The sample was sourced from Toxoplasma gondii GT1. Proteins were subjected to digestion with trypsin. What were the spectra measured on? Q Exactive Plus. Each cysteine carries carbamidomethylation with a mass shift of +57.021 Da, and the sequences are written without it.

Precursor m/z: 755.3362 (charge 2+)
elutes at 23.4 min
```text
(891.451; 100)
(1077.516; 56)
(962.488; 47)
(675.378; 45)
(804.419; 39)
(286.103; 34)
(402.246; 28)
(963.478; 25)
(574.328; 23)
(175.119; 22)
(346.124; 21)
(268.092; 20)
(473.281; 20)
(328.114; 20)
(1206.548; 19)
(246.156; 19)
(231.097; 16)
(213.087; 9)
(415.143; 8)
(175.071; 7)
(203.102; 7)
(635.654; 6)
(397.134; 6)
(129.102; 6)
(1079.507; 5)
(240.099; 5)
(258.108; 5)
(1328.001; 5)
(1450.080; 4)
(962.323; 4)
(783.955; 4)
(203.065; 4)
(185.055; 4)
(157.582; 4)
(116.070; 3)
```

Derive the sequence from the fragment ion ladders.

The precursor ion (m/z 755.3362, charge 2+) has a neutral mass of 1508.658 Da.

For the y series, read from the C-terminus and start from water plus a proton (19.018):
y1 175.119: +156.101 = R
y2 246.156: +71.037 = A
y ion 402.246: +156.090 = a gap, perhaps R, or G + V
y ion 473.281: +71.035 = A
y ion 574.328: +101.047 = T
y ion 675.378: +101.050 = T
y ion 804.419: +129.041 = E
y ion 891.451: +87.032 = S
y ion 962.488: +71.037 = A
y ion 1077.516: +115.028 = D
y ion 1206.548: +129.032 = E
Subtracting the last y ion from MH+: 303.12 = a gap, perhaps M(+15.99) + R

The steps fix [gap 303.12]EDASETTA[gap 156.090]AR, where a mass stands for residues that they leave open.

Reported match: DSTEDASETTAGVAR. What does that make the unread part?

Gap 303.12 -> DST (303.107)
Gap 156.090 -> GV (156.090)
Its calculated mass is 1508.659 Da, and the precursor gives 1508.658.

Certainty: confident
Fragment assignments: 891.451 [y9], 1077.516 [y11], 962.488 [y10], 675.378 [y7], 804.419 [y8], 286.103 [b3-H2O], 402.246 [y4], 574.328 [y6], 175.119 [y1], 346.124 [internal TED], 473.281 [y5], 328.114 [internal TED-H2O], 1206.548 [y12], 246.156 [y2], 231.097 [internal TE], 213.087 [internal TE-H2O], 415.143 [b4-H2O], 175.071 [a2], 203.102 [internal TT], 203.065 [b2], 185.055 [b2-H2O]